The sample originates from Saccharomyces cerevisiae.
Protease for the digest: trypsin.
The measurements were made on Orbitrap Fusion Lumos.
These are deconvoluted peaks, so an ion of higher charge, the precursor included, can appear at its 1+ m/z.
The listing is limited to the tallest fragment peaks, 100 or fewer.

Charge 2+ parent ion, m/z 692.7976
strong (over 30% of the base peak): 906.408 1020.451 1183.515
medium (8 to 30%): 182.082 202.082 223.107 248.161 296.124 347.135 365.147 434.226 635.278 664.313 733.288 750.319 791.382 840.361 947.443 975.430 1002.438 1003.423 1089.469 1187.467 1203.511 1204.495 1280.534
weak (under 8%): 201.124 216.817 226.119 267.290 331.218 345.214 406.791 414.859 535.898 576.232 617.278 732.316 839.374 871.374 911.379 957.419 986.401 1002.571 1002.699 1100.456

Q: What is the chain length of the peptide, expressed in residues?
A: Peptide length = 12 residues.

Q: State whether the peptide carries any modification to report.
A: No modifications to list.

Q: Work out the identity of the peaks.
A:
  182.082 y1
  202.082 b2
  226.119 internal PQ
  296.124 y2
  347.135 b3-18
  365.147 b3
  635.278 y6
  733.288 b6-17
  750.319 b6
  791.382 y7
  906.408 y8
  957.419 b8-18
  975.430 b8
  1002.438 y9-18
  1003.423 y9-17
  1020.451 y9
  1089.469 b10
  1183.515 y10
  1203.511 b11

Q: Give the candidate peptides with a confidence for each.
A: NSYNDRPQGGNY
Assignment confidence: almost certain

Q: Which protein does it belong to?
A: ATP-dependent RNA helicase DBP2 (DBP2, P24783), residues 31 to 42.

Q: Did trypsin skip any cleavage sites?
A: The peptide contains none.

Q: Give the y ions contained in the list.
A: y1, y2, y6, y7, y8, y9 and y10.